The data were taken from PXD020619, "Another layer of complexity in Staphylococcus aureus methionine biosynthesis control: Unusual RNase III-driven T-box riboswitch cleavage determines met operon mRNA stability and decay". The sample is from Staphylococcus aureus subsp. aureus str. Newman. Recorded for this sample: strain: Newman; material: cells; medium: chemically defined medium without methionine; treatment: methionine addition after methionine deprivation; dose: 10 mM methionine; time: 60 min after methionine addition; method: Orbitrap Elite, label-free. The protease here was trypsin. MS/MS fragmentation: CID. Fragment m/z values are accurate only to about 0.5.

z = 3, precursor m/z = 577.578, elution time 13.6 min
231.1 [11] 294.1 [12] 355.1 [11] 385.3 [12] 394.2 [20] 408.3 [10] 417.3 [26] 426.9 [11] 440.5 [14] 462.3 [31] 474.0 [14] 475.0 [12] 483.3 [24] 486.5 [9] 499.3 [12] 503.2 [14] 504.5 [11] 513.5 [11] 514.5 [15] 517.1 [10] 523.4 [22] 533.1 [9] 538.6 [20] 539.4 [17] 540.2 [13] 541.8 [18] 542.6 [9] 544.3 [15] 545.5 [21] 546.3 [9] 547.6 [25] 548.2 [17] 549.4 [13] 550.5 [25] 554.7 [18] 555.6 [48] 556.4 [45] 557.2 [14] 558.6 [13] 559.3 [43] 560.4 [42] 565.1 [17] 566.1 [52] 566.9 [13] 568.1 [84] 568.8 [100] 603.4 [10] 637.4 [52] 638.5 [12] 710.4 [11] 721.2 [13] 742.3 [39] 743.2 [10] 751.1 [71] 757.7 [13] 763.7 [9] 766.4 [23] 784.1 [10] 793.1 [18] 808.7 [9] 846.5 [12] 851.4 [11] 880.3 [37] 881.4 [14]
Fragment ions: {"751.1": "y12++", "637.4": "y5", "880.3": "y7", "483.3": "b8++", "766.4": "y6", "523.4": "y4", "793.1": "b13++", "565.1": "y9++", "514.5": "y8++", "881.4": "y7 iso1", "638.5": "y5 iso1", "294.1": "y2", "851.4": "b7", "231.1": "b2", "603.4": "b5", "408.3": "y3"}
Leading candidate: TEKEDTM[+15.9949]NENDNFK (confident, 99%)
PTMs: oxidation on M7
Elemental formula: C69H107N19O31S
Theoretical neutral mass: 1729.7101 Da
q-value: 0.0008